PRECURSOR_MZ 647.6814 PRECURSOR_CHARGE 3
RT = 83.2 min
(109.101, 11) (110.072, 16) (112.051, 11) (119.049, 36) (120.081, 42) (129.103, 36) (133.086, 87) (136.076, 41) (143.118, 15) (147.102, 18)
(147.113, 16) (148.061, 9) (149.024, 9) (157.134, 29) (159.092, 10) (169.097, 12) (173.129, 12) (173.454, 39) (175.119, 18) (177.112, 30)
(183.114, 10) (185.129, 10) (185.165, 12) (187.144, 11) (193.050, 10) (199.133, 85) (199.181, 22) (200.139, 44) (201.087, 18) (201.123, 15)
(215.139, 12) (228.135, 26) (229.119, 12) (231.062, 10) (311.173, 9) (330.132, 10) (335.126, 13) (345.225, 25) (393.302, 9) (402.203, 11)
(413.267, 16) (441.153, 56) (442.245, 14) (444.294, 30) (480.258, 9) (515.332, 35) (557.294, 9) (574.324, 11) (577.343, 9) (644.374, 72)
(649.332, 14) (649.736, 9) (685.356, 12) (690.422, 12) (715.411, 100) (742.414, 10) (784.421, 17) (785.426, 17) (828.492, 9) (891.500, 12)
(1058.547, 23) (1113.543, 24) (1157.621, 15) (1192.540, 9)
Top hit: unknown
Measured neutral mass: 1940.022 Da

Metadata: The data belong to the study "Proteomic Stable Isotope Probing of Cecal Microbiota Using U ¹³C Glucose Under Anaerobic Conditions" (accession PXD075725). Experimental condition: organism: mouse cecal microbiota; treatment: 100% U-13C glucose labelling; medium: deoxygenated M9 medium with 0.3 g/L sodium thioglycolate; setting: anaerobic incubation. Proteins were cut into peptides with trypsin. Acquisition: HCD on Orbitrap Fusion Lumos.